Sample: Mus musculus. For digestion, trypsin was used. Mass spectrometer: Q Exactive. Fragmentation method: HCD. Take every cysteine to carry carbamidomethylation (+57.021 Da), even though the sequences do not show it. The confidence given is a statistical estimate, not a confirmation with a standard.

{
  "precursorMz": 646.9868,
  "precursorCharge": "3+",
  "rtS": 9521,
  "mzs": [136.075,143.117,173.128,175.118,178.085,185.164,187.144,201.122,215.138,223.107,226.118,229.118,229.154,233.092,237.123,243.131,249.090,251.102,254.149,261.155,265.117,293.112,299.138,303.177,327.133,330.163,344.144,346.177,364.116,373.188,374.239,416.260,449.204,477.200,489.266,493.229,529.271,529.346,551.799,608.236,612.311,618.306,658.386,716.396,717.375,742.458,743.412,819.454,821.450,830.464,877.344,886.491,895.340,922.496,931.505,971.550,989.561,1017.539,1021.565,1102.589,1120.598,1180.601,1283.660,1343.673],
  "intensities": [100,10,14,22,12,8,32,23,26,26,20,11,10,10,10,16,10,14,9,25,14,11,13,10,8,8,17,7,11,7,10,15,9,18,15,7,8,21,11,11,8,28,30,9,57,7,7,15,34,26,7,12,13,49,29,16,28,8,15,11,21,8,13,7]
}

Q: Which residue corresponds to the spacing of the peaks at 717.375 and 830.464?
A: Gap: 113.089 | Match: leucine or isoleucine (L/I) | Residue mass: 113.084

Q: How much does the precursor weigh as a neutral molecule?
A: From (m/z − 1.00728) × 3 we get 1937.939 Da.

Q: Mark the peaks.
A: {"261.155": "y2 +NK", "374.239": "y3 +I", "489.266": "y4 +D", "618.306": "y5 +E", "717.375": "y6 +V", "830.464": "y7 +I", "931.505": "y8 +T", "249.090": "b2 +M[Oxidation]T", "364.116": "b3 +D", "477.200": "b4 +I", "608.236": "b5 +M", "877.344": "b8-18", "449.204": "a4", "330.163": "int. TDI", "344.144": "int. VED", "346.177": "int. IMT"}

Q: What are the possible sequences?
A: M[Oxidation]TDIMTEGITIVEDINK
Est. probability: 99%
Not ruled out: nothing close
Probable second peptide in the scan: SSPQFGVTLVTYELLQR, 3+, precursor 646.68. Ions: y1 175.118, y2 303.177, y3 416.260, y4 529.346, y5 658.386, y6 821.450, y7 922.496, y8 1021.565